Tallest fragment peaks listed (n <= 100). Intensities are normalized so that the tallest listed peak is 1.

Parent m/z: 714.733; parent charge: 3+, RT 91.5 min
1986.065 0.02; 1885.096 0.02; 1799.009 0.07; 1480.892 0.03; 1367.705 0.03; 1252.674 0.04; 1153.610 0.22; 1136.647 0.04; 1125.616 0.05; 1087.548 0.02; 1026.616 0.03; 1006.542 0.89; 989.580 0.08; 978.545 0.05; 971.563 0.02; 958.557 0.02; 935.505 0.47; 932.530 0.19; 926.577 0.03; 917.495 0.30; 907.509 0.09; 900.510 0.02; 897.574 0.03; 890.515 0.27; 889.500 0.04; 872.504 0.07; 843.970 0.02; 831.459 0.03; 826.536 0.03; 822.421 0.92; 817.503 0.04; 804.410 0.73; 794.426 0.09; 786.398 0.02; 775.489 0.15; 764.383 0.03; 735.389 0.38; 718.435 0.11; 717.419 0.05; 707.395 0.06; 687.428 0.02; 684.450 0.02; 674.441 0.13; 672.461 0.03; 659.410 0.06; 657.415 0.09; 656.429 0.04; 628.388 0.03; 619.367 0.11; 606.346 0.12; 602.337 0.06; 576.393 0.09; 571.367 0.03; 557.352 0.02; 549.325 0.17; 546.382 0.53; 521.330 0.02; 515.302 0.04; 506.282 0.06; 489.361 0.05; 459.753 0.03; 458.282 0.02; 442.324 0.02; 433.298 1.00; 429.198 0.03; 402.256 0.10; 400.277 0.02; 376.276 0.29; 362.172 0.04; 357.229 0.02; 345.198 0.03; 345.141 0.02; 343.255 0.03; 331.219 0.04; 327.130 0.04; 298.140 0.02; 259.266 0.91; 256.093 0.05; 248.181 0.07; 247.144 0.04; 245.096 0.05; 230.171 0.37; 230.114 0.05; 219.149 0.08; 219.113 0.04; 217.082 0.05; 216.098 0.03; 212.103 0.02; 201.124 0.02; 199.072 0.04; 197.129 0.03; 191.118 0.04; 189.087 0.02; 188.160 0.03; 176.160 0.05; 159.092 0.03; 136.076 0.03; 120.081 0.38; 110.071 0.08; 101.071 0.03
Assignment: [TMT6plex]-TAFGESLAFVN[Deamidated]TQLGK[TMT6plex] - 99%
Molecular formula: C92[13C]8H158N20[15N]2O29; Backbone bonds with an ion: 15 of 15; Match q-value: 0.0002; Order not fixed by the main ion series: none
Identified fragments: y2 433.298, b6 822.421, b8 1006.542, b6-H2O 804.410, y3 546.382, b7 935.505, immonium F 120.081, b5 735.389, tag ion 230.171, b7-H2O 917.495, y1 376.276, y6 890.515, b9 1153.610, b3 549.325, y5 775.489, y4 674.441, b4 606.346, b2 402.256, a7 907.509, y4-NH3 657.415, a6 794.426, y7 989.580, internal FV-CO 219.149, y6-H2O 872.504, a5 707.395, a9 1125.616, internal ES 217.082, internal TQ 230.114, a8 978.545, b1 331.219, internal ES-H2O 199.072, y8 1136.647, y4-H2O 656.429, b10 1252.674, internal N[Deamidated]TQ-H2O 327.130, internal AF 219.113, internal AF-CO 191.118, internal FV 247.144, internal FVN[Deamidated] 362.172, b11 1367.705, immonium Q 101.071, internal SL 201.124, a3 521.330, internal TQ-H2O 212.103, internal ES-CO 189.087, internal N[Deamidated]TQ 345.141

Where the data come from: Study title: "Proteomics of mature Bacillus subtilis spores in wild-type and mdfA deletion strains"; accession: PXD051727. Biological source: Bacillus subtilis PY79. Digestion: trypsin. Instrument = Orbitrap Fusion.